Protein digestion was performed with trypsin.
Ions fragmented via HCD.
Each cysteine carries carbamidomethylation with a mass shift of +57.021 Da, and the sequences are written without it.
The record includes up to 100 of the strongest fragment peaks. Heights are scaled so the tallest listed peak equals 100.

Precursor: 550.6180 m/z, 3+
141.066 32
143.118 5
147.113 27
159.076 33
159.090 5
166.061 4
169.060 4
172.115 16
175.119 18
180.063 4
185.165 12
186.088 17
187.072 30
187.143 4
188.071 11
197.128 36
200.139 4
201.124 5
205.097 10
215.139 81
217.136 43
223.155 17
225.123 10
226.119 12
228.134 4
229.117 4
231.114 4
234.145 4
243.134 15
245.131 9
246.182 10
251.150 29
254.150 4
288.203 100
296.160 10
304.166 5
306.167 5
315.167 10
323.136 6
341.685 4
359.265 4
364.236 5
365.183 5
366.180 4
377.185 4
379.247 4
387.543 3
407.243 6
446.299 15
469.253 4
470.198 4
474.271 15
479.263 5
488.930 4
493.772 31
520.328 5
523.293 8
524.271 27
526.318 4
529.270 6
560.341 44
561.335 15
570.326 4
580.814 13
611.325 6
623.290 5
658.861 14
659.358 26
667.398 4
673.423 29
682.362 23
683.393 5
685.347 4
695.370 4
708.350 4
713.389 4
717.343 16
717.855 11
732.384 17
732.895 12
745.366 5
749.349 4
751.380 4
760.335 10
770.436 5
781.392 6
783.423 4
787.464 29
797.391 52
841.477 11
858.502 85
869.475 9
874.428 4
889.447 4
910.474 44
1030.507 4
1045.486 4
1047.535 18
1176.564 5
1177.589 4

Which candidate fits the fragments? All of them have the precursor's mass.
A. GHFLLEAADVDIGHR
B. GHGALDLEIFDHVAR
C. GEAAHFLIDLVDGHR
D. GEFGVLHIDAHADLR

D (GEFGVLHIDAHADLR).

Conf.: 99%
Matched peaks: a2 159.076 | b2-H2O 169.060 | y1 175.119 | b2 187.072 | y2 288.203 | int(FGV) 304.166 | y5++ 306.167 | y6++ 341.685 | int(LHI) 364.236 | int(HID) 366.180 | int(GVLH) 407.243 | y4 474.271 | int(LHID) 479.263 | y9++ 524.271 | y10++ 580.814 | y5 611.325 | y12++ 658.861 | y6 682.362 | y13++ 732.384 | y7 797.391 | y8 910.474 | y9-NH3 1030.507 | y9 1047.535
Probably co-isolated: EIANINSLVK/2 at m/z 550.82, with y1 147.113 | b2 243.134 | y2 246.182 | y3 359.265 | y4 446.299 | y5 560.341 | y6 673.423 | y7 787.464 | y8 858.502